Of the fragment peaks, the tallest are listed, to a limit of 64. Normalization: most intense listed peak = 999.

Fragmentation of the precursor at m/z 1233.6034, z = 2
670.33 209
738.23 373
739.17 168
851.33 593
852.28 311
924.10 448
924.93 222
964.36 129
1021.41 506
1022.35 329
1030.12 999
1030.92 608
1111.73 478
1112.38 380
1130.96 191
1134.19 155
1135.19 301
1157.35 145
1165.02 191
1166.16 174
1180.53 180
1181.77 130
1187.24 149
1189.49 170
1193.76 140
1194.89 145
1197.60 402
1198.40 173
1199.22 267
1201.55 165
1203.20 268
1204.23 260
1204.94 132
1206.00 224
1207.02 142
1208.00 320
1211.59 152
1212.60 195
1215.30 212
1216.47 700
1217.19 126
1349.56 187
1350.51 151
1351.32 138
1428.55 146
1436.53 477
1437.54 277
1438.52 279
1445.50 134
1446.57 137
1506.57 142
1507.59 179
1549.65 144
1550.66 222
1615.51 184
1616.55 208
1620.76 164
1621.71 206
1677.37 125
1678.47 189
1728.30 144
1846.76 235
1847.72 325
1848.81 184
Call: EDYPDPEALSSQLGILFDDLTK (confidence 99%)
Modifications: none
Formula: C110H168N24O40
Calculated mass: 2465.1850 Da
Precursor error: +3.0 ppm
Backbone bonds with an ion: 10 of 21
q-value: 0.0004
Observed mass: 2465.192 Da
Interpreted peaks: b9 or y19^2+ 1030.12 | y7 851.33 | y9 1021.41 | y20^2+ 1111.73 | y13 1436.53 | y17^2+ 924.10 | y6 738.23 | y9 isotope 1022.35 | y7 isotope 852.28 | y13 isotope 1437.54 | y17 1846.76 | b15 isotope 1616.55 | y15 isotope 1621.71 | y12 1349.56 | b15 1615.51 | y6 isotope 739.17 | y15 1620.76 | y12 isotope 1350.51 | b13-NH3 1428.55 | y14 1549.65 | b13 isotope 1446.57 | b13 1445.50 | y8 964.36

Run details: The enzyme used for digestion was trypsin. The spectra were recorded with CID fragmentation. Low-resolution MS/MS; allow 0.5 m/z on fragment masses.